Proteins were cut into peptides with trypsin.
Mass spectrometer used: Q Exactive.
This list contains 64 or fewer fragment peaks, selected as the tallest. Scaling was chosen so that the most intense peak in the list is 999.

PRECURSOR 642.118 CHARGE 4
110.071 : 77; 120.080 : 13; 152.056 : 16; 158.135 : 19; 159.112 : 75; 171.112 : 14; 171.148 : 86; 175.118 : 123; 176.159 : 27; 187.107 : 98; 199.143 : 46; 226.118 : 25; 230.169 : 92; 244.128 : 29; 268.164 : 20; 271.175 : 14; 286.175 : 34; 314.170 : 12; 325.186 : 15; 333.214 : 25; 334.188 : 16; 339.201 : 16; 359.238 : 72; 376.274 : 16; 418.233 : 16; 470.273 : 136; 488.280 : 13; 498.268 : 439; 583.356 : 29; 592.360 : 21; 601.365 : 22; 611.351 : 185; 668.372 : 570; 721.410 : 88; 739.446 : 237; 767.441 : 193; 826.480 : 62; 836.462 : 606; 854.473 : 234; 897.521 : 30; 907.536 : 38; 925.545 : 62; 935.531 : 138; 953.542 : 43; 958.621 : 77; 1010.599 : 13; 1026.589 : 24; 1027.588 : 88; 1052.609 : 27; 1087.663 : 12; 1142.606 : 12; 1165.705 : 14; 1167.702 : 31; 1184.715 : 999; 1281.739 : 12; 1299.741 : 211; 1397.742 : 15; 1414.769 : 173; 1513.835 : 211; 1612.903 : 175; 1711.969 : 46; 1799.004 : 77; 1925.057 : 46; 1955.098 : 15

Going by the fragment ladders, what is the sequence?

The precursor m/z of 642.118 at charge 4+ translates to a neutral mass of 2564.443 Da.

y ions: C-terminus first, starting mass water plus a proton (19.018):
y1 175.118: +156.100 = R
y3 359.238: +184.120 = a gap consistent with A + L/I
y4 488.280: +129.042 = E
y5 601.365: +113.085 = L/I
y6 958.621: +357.256 = K(+229.16)
y7 1087.663: +129.042 = E
y8 1184.715: +97.052 = P
y9 1299.741: +115.026 = D
y10 1414.769: +115.028 = D
y11 1513.835: +99.066 = V
y12 1612.903: +99.068 = V
y13 1711.969: +99.066 = V
y14 1799.004: +87.035 = S
y? 1955.098: +156.094 = a gap consistent with R, or G + V
MH+ - last y ion: 610.35 = an unread stretch

b series from the N-terminal end, starting value H+ (1.007):
b2 498.268: +497.261 = a gap consistent with H + M, after taking off the terminal +229.16
b3 611.351: +113.083 = L/I
b4 668.372: +57.021 = G
b5 767.441: +99.069 = V
b6 854.473: +87.032 = S
b7 953.542: +99.069 = V
b8 1052.609: +99.067 = V

Partial sequence: [497.261]LGVSVVVDDPEK[+229.1629]LE[184.120]R. I and L are not distinguished.

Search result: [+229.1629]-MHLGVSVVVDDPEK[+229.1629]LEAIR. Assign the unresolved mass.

Gap 497.261 -> [+229.1629]-MH (497.262)
Gap 184.120 -> AI (184.121)
The whole peptide comes to 2564.440 Da, against 2564.443 measured.

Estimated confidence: very strong, 99%
Ion assignments: 110.071 (imm. H), 159.112 (internal-VS-CO), 171.112 (internal-LG), 171.148 (internal-VV-CO), 175.118 (y1), 187.107 (internal-VS), 199.143 (internal-VV), 226.118 (internal-GVS-H2O), 230.169 (whole tag), 244.128 (internal-GVS), 268.164 (internal-VSV-H2O), 271.175 (y2-NH3), 286.175 (internal-VSV), 314.170 (internal-VVD), 333.214 (a1), 359.238 (y3), 470.273 (a2), 488.280 (y4), 498.268 (b2), 583.356 (a3), 601.365 (y5), 611.351 (b3), 668.372 (b4), 739.446 (a5), 767.441 (b5), 826.480 (a6), 836.462 (b6-H2O), 854.473 (b6), 897.521 (internal-PEK[+229.1629]LEA), 925.545 (a7), 935.531 (b7-H2O), 953.542 (b7), 958.621 (y6), 1052.609 (b8), 1087.663 (y7), 1184.715 (y8), 1281.739 (y9-H2O), 1299.741 (y9), 1397.742 (y10-NH3), 1414.769 (y10), 1513.835 (y11), 1612.903 (y12), 1711.969 (y13), 1799.004 (y14), 1955.098 (y16)